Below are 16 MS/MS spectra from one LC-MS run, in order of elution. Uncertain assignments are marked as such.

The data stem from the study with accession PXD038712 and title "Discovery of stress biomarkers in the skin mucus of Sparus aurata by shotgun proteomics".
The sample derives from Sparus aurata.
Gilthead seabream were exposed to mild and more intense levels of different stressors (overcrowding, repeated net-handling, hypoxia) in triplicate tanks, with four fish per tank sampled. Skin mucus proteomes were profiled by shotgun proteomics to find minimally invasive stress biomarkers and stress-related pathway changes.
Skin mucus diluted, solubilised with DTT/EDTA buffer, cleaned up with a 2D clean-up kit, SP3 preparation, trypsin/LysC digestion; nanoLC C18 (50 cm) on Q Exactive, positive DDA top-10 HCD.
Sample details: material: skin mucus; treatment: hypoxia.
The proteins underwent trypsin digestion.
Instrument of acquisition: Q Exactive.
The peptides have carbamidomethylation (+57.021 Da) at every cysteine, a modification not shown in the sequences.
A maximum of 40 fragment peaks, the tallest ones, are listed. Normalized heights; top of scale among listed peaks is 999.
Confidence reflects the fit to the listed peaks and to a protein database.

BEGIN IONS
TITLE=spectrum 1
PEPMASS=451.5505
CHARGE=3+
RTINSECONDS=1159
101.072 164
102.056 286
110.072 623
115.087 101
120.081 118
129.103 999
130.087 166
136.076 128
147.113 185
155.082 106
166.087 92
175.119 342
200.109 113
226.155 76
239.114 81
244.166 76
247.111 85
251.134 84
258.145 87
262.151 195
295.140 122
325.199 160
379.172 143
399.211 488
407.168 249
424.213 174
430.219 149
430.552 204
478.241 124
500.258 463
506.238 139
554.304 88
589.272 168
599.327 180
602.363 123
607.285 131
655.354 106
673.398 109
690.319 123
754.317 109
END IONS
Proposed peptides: {"(pyro)-QGTHVTM(ox)VTHSR": "99%"}
Precursor error: -0.5 ppm
Explained intensity: 60%
Bonds covered: 8 of 11
From protein: Pyruvate dehydrogenase E1 component subunit beta (PDHB, A0A671XX00)
Matched peaks: 110.07 is Imm-H; 399.21 is y3; 500.26 is y4; 175.12 is y1; 407.17 is b4; 430.55 is parent-CH4SO 3+ M+1; 262.15 is y2; 599.33 is y5; 424.21 is y7 2+; 589.27 is b6-H2O; 101.07 is Imm-Q; 430.22 is parent-CH4SO 3+; 379.17 is a4; 506.24 is b5; 607.29 is b6; 478.24 is a5; 690.32 is b7-CH4SO; 295.14 is b6-H2O 2+; 200.11 is y3 2+; 754.32 is b7; 247.11 is int M(ox)V; 239.11 is int TH

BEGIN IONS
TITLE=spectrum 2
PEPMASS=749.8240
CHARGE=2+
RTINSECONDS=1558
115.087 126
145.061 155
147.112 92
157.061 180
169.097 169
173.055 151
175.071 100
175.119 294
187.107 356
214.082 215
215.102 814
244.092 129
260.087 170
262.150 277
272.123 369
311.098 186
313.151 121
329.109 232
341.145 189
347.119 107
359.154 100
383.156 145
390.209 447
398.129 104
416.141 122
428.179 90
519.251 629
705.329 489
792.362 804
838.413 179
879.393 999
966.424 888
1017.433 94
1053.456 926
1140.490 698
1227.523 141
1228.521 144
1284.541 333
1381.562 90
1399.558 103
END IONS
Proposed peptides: {"VDGSSSSSSWEQSR": "99%"}
Precursor error: +0.2 ppm
Explained intensity: 84%
Bonds covered: 13 of 13
Matched peaks: 879.39 is y7; 1053.46 is y9; 966.42 is y8; 215.10 is b2; 792.36 is y6; 1140.49 is y10; 519.25 is y4; 705.33 is y5; 390.21 is y3; 272.12 is b3; 187.11 is a2; 1284.54 is y12; 175.12 is y1; 262.15 is y2; 341.15 is b4-H2O; 157.06 is int SS-H2O; 260.09 is int DGS; 145.06 is int GS; 173.06 is int DG; 1228.52 is y11 M+1; 1227.52 is y11; 347.12 is int DGSS; 1399.56 is y13; 359.15 is b4; 175.07 is int SS; 1381.56 is y13-H2O; 428.18 is b5-H2O

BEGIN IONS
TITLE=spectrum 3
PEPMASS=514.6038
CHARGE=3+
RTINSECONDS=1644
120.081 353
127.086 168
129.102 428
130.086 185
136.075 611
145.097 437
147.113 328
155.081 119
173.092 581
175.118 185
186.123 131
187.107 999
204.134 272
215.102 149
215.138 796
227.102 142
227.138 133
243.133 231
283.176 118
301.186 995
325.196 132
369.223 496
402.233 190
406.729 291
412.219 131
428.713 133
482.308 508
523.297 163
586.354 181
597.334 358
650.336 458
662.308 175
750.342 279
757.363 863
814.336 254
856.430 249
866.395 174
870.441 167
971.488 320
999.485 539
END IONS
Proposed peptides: {"LEPARPTPSYEPGK": "90%"}
Precursor error: +0.7 ppm
Explained intensity: 46%
Bonds covered: 4 of 13
From protein: Complement C3-like (LOC115576905, A0A671YCL8)
Matched peaks: 187.11 is y2-NH3; 301.19 is y3; 215.14 is a2; 136.08 is Imm-Y; 650.34 is y12 2+; 129.10 is y1-H2O; 147.11 is y1; 204.13 is y2; 243.13 is b2; 130.09 is y1-NH3; 662.31 is y6-H2O; 523.30 is int PARPT; 325.20 is int PAR; 186.12 is y2-H2O; 412.22 is y4-H2O; 283.18 is y3-H2O
Probable second peptide in the scan: TAVCDIPPR, charge 2, m/z 514.76; its peaks: 173.09 is b2; 175.12 is y1; 369.22 is y3; 482.31 is y4; 597.33 is y5; 757.36 is y6; 856.43 is y7

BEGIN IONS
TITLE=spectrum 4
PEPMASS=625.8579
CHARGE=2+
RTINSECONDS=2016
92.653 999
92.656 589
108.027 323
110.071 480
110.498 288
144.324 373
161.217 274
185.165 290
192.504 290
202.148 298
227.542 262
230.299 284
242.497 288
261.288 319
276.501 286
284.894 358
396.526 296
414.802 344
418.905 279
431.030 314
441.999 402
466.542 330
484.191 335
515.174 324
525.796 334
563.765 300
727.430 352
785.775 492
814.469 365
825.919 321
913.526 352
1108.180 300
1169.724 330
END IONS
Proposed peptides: {"ISHVSPEAAVLK": "90%"}
Precursor error: -1.4 ppm
Explained intensity: 16%
Bonds covered: 4 of 11
From protein: Homer scaffold protein 2 (HOMER2, A0A671Y710)
Matched peaks: 110.07 is Imm-H; 814.47 is y8; 727.43 is y7; 913.53 is y9; 525.80 is y10 2+

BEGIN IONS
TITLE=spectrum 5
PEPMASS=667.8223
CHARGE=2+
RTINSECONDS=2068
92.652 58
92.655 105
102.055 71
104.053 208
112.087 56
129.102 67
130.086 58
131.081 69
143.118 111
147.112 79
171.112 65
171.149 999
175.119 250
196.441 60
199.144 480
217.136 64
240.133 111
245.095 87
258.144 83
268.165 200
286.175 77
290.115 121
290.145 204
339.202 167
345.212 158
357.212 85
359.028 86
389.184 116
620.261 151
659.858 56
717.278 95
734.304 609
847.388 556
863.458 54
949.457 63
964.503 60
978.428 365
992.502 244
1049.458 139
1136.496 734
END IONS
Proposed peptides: {"VVSAMINSQDDR": "99%"}
Precursor error: +0.3 ppm
Explained intensity: 78%
Bonds covered: 8 of 11
From protein: Protein-glutamine gamma-glutamyltransferase 2 (A0A671URP0)
Matched peaks: 171.15 is a2; 1136.50 is y10; 734.30 is y6; 847.39 is y7; 199.14 is b2; 978.43 is y8; 175.12 is y1; 104.05 is Imm-M; 290.15 is y2; 268.17 is b3-H2O; 339.20 is b4-H2O; 620.26 is y5; 1049.46 is y9; 290.12 is int SAM; 389.18 is int VSAM; 240.13 is int VSA-H2O; 717.28 is y6-NH3; 357.21 is b4; 258.14 is int VSA; 286.18 is b3; 112.09 is Imm-R-NH3

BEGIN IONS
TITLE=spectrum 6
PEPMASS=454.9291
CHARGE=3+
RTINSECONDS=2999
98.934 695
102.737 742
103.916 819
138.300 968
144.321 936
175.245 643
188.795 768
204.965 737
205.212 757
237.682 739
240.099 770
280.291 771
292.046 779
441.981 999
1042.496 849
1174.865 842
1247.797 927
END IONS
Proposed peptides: {"(pyro)-QQHVVETLIGKK": "60%", "something unlisted": "40%"}
Matched peaks: 240.10 is b2

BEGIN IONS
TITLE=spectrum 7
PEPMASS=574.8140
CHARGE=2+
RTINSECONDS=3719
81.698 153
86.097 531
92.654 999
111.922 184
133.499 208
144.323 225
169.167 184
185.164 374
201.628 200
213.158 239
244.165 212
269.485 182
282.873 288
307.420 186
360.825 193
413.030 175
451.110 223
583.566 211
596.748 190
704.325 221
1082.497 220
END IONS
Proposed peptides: {"VIEVDYSVPK": "60%", "something unlisted": "40%"}
Matched peaks: 86.10 is Imm-L/I; 185.16 is a2; 213.16 is b2; 244.17 is y2

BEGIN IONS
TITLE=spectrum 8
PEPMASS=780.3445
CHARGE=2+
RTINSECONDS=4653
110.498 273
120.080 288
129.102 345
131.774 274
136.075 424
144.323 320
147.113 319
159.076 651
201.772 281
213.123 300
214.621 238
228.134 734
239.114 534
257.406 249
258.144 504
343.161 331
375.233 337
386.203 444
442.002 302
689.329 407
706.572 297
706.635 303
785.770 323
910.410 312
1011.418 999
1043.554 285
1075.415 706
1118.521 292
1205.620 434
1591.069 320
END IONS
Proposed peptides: {"SAVQVYCDM(ox)DSLR": "90%"}
Precursor error: -0.7 ppm
Explained intensity: 34%
Bonds covered: 5 of 12
Matched peaks: 1011.42 is y8-CH4SO; 1075.42 is y8; 159.08 is b2; 258.14 is b3; 386.20 is b4; 136.08 is Imm-Y; 375.23 is y3

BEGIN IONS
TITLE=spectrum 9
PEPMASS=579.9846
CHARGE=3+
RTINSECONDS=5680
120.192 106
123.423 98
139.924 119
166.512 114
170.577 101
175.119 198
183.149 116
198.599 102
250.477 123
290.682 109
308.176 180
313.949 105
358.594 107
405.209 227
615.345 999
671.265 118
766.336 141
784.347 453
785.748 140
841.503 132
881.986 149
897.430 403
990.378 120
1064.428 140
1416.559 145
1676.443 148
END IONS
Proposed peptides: {"TESHTDLILLPITER": "90%"}
Precursor error: +0.6 ppm
Explained intensity: 56%
Bonds covered: 6 of 14
From protein: Desmoplakin b (LOC115591463, A0A671W225)
Matched peaks: 615.35 is y5; 784.35 is b7; 897.43 is b8; 405.21 is y3; 175.12 is y1; 308.18 is y5 2+; 766.34 is b7-H2O; 671.27 is b6

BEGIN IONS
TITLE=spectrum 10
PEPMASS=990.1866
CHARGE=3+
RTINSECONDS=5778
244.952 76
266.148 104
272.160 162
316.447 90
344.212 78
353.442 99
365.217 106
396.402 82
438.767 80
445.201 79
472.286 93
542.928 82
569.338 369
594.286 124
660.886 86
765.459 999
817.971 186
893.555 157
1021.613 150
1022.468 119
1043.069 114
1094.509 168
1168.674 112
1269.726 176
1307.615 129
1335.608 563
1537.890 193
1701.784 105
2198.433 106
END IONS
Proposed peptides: {"(pyro)-QTIQCAVTHAAGNPPAVTFQKPVPPISR": "90%"}
Precursor error: -0.3 ppm
Explained intensity: 67%
Bonds covered: 9 of 27
From protein: Ig-like domain-containing protein (A0A671USN8)
Matched peaks: 765.46 is y7; 1335.61 is b13; 569.34 is y5; 1269.73 is y11; 272.16 is int AVT; 893.56 is y8; 1021.61 is y9; 1307.62 is a13; 1022.47 is b9; 1168.67 is y10; 365.22 is int PPAV; 266.15 is int PPA; 472.29 is y4; 438.77 is y8-NH3 2+

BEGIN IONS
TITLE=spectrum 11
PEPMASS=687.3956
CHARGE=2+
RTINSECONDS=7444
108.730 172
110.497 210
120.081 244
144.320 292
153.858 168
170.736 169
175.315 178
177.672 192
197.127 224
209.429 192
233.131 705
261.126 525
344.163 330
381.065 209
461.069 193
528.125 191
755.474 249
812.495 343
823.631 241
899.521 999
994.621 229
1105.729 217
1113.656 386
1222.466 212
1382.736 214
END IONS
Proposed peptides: {"M(ox)LTLSGPLSIIGR": "90%"}
Precursor error: +1.3 ppm
Explained intensity: 52%
Bonds covered: 4 of 12
Matched peaks: 899.52 is y9; 233.13 is a2; 261.13 is b2; 1113.66 is y11; 812.50 is y8; 344.16 is b3-H2O; 755.47 is y7; 197.13 is b2-CH4SO

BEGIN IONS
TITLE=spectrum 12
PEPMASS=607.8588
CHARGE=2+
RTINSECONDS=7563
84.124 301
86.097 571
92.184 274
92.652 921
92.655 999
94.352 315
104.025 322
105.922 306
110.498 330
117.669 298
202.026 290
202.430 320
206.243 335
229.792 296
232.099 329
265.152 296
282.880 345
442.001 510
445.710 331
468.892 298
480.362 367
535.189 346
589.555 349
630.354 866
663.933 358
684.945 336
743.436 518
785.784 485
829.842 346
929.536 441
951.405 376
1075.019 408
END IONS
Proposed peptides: {"ATLSVLGDILGR": "90%"}
Precursor error: +0.0 ppm
Explained intensity: 18%
Bonds covered: 3 of 11
Matched peaks: 630.35 is y6; 86.10 is Imm-L/I; 743.44 is y7; 929.54 is y9

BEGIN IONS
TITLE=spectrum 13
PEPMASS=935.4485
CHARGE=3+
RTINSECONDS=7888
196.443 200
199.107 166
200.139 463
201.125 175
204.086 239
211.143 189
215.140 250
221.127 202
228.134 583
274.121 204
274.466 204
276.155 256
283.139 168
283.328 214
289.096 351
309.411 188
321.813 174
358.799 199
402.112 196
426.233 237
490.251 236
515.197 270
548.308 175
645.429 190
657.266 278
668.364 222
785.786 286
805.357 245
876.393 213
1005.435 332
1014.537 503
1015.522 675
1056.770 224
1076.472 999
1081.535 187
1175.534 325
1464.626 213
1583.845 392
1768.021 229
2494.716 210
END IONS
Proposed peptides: {"TFPTINPATGEVICQVAEADEADVEK": "90%"}
Precursor error: +0.5 ppm
Explained intensity: 29%
Bonds covered: 7 of 25
Matched peaks: 1076.47 is y10; 1005.44 is y9; 1175.53 is y11; 276.16 is y2; 805.36 is y7; 426.23 is int PTIN; 490.25 is y4; 876.39 is y8; 221.13 is a2; 283.14 is int NPA

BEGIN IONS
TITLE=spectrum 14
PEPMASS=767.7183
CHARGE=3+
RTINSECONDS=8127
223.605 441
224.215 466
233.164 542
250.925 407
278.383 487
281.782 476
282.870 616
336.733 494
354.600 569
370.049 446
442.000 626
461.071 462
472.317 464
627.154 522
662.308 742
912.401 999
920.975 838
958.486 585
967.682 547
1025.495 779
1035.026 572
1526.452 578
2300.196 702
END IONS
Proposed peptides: {"FLAITTDCLQLLSYGNQESK": "60%", "something unlisted": "40%"}
Matched peaks: 912.40 is y8; 1025.50 is y9; 662.31 is y6; 233.16 is a2

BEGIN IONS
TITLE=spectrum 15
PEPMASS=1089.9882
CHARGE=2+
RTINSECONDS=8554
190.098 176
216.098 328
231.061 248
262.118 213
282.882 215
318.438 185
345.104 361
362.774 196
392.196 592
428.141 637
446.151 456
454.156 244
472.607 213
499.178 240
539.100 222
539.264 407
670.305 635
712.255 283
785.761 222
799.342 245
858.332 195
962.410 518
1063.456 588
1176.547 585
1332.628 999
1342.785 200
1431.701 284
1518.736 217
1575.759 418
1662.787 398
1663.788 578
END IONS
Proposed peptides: {"DDNTASGAVGVLTYEM(ox)FNMK": "90%"}
Precursor error: +0.4 ppm
Explained intensity: 43%
Bonds covered: 8 of 19
From protein: Bryoporin-like (LOC115571286, A0A671XID9)
Matched peaks: 428.14 is b4-H2O; 392.20 is y3; 1663.79 is y15 M+1; 446.15 is b4; 1575.76 is y14; 539.26 is y4; 1662.79 is y15; 345.10 is b3; 216.10 is int ASG; 231.06 is b2; 499.18 is b5-H2O; 1518.74 is y13

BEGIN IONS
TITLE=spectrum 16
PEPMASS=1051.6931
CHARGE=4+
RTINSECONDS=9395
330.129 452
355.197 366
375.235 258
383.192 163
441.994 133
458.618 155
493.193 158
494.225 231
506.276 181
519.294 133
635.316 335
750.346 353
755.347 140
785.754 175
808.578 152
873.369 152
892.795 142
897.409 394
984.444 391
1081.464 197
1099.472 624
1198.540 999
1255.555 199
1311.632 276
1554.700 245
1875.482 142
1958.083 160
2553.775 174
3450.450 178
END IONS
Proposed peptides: {"(ac)-SAEYDNSDNGPEGMEPDGIIESNWNEIVDSFDEMSLR": "90%"}
Precursor error: -1.1 ppm
Explained intensity: 66%
Bonds covered: 12 of 36
From protein: RNA helicase (LOC115589498, A0A671XKQ0)
Matched peaks: 1198.54 is y10; 1099.47 is y9; 330.13 is b3; 897.41 is y7; 984.44 is y8; 750.35 is y6; 635.32 is y5; 1311.63 is y11; 375.24 is y3; 1554.70 is y13; 1081.46 is y9-H2O; 506.28 is y4; 383.19 is int PDGI; 493.19 is b4